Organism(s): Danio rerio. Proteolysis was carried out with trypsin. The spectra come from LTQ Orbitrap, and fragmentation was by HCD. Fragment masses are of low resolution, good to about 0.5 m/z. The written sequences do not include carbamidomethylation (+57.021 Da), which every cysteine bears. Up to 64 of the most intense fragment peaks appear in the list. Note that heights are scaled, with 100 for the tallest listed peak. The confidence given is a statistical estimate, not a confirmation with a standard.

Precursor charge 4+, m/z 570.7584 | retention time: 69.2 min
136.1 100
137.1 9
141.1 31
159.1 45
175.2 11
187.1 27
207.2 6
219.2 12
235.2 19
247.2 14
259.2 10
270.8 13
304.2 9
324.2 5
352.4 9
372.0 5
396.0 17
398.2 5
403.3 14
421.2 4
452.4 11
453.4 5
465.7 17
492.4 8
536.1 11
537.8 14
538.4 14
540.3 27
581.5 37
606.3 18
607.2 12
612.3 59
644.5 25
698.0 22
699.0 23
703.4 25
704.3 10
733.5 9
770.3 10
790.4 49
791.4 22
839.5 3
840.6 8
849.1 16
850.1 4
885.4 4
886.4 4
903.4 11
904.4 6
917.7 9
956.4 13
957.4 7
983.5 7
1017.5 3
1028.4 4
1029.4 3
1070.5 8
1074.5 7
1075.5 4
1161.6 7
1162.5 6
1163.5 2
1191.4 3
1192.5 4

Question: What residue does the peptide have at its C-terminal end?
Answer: R, that is, arginine.

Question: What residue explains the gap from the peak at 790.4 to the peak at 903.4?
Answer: The distance between the peaks is 113.0, which fits the residue mass of leucine or isoleucine (L/I), 113.1.

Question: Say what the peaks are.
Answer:
136.1: immonium Y
159.1: immonium W
175.2: y1
187.1: b2
270.8: y4^2
304.2: y2
352.4: y5^2
403.3: y3
452.4: y7^2
537.8: y9^2
540.3: y4
581.5: y10^2
612.3: y15^3
644.5: y16^3
703.4: y5
704.3: y5 13C
770.3: b6
790.4: y6
791.4: y6 13C
849.1: y14^2
885.4: b7
903.4: y7
904.4: y7 13C
917.7: y15^2
956.4: b8
957.4: b8 13C
1017.5: y8
1074.5: y9
1075.5: y9 13C
1161.6: y10
1162.5: y10 13C

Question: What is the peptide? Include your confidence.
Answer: GEYPHWDAYSGNLSYHVER (0.99)

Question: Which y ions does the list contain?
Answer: y1, y2, y3, y4, y5, y6, y7, y8, y9, y10, y14, y15 and y16.

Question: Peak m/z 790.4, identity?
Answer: For m/z 790.4, the assignment is y6: the last 6 residues (SYHVER), charge 1+.

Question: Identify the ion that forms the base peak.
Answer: The signal at m/z 136.1 is annotated immonium Y: the immonium ion of tyrosine.

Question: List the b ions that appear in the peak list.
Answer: b2, b6, b7 and b8.